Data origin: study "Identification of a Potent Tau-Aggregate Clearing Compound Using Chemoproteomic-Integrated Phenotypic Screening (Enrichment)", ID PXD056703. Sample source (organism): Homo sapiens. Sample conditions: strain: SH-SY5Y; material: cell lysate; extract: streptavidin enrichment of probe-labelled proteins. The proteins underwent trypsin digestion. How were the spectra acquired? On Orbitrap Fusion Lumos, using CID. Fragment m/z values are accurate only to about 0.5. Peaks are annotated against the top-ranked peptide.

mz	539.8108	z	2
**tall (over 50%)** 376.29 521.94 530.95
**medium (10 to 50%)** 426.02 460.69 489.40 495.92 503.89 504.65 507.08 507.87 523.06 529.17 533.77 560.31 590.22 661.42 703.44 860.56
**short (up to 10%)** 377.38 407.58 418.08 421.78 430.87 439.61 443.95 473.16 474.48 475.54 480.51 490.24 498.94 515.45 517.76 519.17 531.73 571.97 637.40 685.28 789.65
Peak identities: y1+ (376.29) | y1+ isotope (377.38) | b4+ (418.08) | y6++ (430.87) | y2+ (489.40) | y2+ isotope (490.24) | b5+ (519.17) | precursor-H2O++ (530.95) | y3+ (560.31) | b6+ (590.22) | y4+ (661.42) | b7-H2O+ (685.28) | b7+ (703.44) | y5+ (789.65) | y6+ (860.56)
What it could be:
* AM[+15.9949]AQTAIK[+229.1629] (confident)
Bond coverage: 6 of 7 | Protein: CUGBP Elav-like family member 1 (CELF1, Q92879) | Neutral mass: 1077.607 Da | Residues the ladder does not order: A1-M2